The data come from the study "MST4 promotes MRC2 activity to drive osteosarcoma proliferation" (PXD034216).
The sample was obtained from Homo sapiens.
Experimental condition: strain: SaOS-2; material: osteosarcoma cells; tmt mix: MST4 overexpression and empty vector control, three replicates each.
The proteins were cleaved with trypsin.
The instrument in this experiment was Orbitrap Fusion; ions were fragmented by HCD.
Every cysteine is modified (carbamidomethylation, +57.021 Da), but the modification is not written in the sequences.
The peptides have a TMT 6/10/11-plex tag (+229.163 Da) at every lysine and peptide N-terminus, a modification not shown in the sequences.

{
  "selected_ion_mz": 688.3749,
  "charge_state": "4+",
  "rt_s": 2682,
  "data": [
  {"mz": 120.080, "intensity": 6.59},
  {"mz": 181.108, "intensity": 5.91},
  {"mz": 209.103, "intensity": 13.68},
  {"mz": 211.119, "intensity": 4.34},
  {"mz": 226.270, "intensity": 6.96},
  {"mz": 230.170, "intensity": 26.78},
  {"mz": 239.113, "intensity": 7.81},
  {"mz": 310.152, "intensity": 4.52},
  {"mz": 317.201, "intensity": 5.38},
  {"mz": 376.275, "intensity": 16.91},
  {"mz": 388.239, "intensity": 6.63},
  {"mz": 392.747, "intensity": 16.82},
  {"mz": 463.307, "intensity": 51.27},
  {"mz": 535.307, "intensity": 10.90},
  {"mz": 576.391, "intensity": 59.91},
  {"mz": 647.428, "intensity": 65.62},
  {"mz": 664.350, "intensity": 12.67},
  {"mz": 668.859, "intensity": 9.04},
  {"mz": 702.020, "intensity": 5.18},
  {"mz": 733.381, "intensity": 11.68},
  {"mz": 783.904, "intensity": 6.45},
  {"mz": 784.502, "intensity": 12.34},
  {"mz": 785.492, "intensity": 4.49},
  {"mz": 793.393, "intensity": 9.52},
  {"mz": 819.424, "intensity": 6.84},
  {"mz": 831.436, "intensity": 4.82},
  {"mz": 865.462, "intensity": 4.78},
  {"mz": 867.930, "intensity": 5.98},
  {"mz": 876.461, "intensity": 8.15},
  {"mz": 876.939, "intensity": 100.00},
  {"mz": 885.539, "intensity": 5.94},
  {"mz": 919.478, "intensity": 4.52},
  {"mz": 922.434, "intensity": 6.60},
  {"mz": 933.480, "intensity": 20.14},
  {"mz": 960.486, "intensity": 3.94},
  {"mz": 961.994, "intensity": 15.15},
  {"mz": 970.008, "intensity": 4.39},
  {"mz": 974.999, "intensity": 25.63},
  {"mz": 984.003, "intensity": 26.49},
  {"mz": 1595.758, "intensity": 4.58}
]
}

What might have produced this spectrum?
SAFEEEGKETADITHALSK
Match probability: 99%

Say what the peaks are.
120.080 (immonium F), 181.108 (internal HA-CO), 209.103 (internal HA), 211.119 (internal TH-CO), 230.170 (whole tag), 239.113 (internal TH), 310.152 (internal THA), 317.201 (b1), 376.275 (y1), 388.239 (b2), 392.747 (y5++), 463.307 (y2), 535.307 (b3), 576.391 (y3), 647.428 (y4), 664.350 (b4), 668.859 (b8++), 702.020 (b15+++), 733.381 (b9++), 783.904 (b10++), 793.393 (b5), 819.424 (b11++), 867.930 (b12-H2O++), 876.939 (b12++), 885.539 (y6), 922.434 (b6), 933.480 (b13++), 974.999 (b14-H2O++), 984.003 (b14++)